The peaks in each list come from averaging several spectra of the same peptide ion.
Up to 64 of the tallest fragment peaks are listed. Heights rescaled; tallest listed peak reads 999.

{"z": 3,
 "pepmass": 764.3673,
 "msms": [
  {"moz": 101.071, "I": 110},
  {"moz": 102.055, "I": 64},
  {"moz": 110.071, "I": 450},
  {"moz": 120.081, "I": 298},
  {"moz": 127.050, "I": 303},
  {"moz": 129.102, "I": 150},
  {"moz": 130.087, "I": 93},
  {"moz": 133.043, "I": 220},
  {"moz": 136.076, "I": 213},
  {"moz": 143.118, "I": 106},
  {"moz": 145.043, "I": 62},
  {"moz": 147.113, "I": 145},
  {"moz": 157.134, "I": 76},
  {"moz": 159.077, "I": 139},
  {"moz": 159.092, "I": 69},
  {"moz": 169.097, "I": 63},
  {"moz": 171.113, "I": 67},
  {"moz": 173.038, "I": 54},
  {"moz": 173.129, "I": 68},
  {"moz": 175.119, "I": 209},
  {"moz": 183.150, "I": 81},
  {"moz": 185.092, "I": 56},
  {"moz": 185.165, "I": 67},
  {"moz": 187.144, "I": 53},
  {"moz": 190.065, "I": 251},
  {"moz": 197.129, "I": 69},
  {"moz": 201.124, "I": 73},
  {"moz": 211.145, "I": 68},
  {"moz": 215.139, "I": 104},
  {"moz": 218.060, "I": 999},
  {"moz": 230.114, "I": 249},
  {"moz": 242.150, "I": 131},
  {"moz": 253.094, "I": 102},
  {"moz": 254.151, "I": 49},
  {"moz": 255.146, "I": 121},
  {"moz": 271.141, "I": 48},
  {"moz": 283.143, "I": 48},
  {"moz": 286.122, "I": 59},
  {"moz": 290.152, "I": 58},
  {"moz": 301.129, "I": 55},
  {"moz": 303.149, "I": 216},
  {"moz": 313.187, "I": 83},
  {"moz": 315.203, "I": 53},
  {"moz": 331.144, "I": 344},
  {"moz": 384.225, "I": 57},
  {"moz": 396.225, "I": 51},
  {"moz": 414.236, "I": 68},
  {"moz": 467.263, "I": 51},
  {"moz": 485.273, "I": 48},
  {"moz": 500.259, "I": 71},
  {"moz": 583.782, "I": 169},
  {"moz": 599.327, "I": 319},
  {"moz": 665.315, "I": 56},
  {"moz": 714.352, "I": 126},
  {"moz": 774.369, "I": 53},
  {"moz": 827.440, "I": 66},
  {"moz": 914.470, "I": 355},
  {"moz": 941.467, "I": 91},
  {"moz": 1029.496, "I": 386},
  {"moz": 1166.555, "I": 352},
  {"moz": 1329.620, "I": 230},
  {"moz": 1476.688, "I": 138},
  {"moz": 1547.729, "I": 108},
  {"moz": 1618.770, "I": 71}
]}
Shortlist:
1) C[Carbamidomethyl]GITGALAAFYHDSLDVNNPR, firm, 99%
Modifications: carbamidomethylation on C1
Source protein: Citrate synthase (gltA, P0ABH7)
Location: 136-156
Species: Escherichia coli
Stretches of unproven order: C1-G2, T4-L7, N18-P20
Fragment matches: y1 175.119, y4 500.259, y5 599.327, y6 714.352, y7 827.440, y8 914.470, y9 1029.496, y10 1166.555, y10²⁺ 583.782, y11 1329.620, y11²⁺ 665.315, y12 1476.688, y13 1547.729, y13²⁺ 774.369, y14 1618.770, b2 218.060, b3 331.144, y2-NH3 255.146, a1 133.043, a2 190.065, a3 303.149, internal-GI-CO 143.118, internal-TG 159.077, internal-GI 171.113, internal-SL-CO 173.129, internal-IT-CO 187.144, internal-IT-H2O 197.129, internal-SL 201.124, internal-IT 215.139, internal-TGA 230.114, internal-GAL 242.150, internal-HD 253.094, internal-AAF 290.152, internal-YH 301.129, internal-GALA 313.187, H immonium 110.071, F immonium 120.081, Y immonium 136.076

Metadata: Sample species: Escherichia coli. Acquired with HCD fragmentation.